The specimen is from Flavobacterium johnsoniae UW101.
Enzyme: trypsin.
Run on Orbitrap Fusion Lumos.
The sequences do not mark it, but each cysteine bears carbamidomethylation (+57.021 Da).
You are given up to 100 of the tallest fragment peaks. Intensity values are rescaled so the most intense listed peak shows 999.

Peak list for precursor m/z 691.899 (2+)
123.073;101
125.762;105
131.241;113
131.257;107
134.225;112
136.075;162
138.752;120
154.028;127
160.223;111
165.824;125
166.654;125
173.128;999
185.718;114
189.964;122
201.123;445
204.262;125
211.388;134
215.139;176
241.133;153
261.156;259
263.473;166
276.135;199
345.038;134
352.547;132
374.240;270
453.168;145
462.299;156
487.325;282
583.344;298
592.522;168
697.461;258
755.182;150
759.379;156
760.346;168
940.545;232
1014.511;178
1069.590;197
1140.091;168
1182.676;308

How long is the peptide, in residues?
A total of 12 residues.

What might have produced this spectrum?
1) TVLEENPILINK (confident, 99%)

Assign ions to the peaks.
173.128 a2, 201.123 b2, 261.156 y2, 374.240 y3, 487.325 y4, 697.461 y6, 940.545 y8, 1069.590 y9, 1182.676 y10

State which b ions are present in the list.
b2.

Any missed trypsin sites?
Zero missed sites.